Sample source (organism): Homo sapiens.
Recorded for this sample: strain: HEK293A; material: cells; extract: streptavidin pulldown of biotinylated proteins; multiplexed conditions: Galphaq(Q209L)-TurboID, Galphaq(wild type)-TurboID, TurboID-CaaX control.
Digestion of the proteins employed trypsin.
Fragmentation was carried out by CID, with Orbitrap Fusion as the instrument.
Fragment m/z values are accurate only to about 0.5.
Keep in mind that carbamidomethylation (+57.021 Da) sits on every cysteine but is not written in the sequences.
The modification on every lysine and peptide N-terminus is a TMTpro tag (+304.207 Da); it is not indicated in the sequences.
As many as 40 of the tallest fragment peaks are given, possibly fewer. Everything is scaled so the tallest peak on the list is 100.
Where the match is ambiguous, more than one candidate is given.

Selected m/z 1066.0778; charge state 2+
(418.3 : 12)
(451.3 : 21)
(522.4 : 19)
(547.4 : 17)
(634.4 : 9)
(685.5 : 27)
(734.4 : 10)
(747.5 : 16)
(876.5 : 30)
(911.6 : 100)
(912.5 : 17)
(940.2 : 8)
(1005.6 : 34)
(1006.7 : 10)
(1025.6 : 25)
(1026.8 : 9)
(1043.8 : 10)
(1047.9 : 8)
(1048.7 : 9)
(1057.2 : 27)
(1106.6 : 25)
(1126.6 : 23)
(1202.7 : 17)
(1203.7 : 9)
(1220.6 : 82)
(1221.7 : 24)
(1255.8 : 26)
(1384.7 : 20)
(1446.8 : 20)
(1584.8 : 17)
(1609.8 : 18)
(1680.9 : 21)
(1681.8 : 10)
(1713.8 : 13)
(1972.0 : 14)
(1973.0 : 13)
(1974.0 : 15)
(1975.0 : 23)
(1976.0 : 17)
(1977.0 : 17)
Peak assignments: {"y1 +K": 451.3, "y2 +A": 522.4, "y3 +Y": 685.5, "y5 +PE": 911.6, "y6 +N": 1025.6, "y7 +T": 1126.6, "y8 +E": 1255.8, "y9 +E": 1384.7, "y11 +SL": 1584.8, "y12 +E": 1713.8, "b1 +L": 418.3, "b2 +E": 547.4, "b3 +S": 634.4, "b4 +L": 747.5, "b5 +E": 876.5, "b6 +E": 1005.6, "b7 +T": 1106.6, "b8 +N": 1220.6, "b10 +PE": 1446.8, "b11 +Y": 1609.8, "b12 +A": 1680.9, "b8-H2O": 1202.7, "p-H2O^2+": 1057.2, "y5 iso1": 912.5, "b6 iso1": 1006.7, "y6 iso1": 1026.8, "b8 iso1": 1221.7, "b12 iso1": 1681.8}
Ranking:
1. LESLEETNPEYAK, probability 99%
Formula: C82[13C]14H153N17[15N]4O32 | Share of listed intensity explained: 82% | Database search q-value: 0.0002 | Neutral mass: 2130.141 Da